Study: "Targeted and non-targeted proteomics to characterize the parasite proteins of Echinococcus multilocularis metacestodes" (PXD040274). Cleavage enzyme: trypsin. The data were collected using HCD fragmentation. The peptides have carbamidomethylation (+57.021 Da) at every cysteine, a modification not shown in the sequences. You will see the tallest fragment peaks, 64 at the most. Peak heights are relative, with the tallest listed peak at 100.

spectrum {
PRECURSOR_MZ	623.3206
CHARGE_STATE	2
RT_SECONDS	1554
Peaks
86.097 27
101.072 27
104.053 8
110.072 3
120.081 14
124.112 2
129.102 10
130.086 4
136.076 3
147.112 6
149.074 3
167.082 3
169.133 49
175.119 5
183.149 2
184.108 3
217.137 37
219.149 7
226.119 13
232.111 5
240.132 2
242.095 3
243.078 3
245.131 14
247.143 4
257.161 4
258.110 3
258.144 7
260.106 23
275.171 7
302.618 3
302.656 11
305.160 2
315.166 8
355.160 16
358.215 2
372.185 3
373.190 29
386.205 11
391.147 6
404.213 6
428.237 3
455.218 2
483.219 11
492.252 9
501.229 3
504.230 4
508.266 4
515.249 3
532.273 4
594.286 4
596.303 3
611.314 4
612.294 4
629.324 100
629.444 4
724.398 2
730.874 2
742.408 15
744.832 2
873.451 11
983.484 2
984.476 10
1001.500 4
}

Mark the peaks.
imm. L/I at 86.10, imm. Q at 101.07, imm. M at 104.05, y1-H2O at 129.10, y1-NH3 at 130.09, y1 at 147.11, a2 at 217.14, internal PQ at 226.12, internal MQ-CO at 232.11, b2 at 245.13, y2-H2O at 257.16, internal QE at 258.11, y2-NH3 at 258.14, internal MQ at 260.11, y2 at 275.17, y5++ at 315.17, internal PQE at 355.16, b3 at 373.19, y3-H2O at 386.21, internal MQM at 391.15, y3 at 404.21, internal PQEQ at 483.22, y8-H2O++ at 492.25, b4 at 504.23, y4-NH3 at 515.25, y4 at 532.27, y5-H2O at 611.31, y5-NH3 at 612.29, y5 at 629.32, y6-H2O at 724.40, y6 at 742.41, y7 at 873.45, y8-NH3 at 984.48, y8 at 1001.50

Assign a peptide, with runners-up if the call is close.
1. LMQMIPQEQK [99%]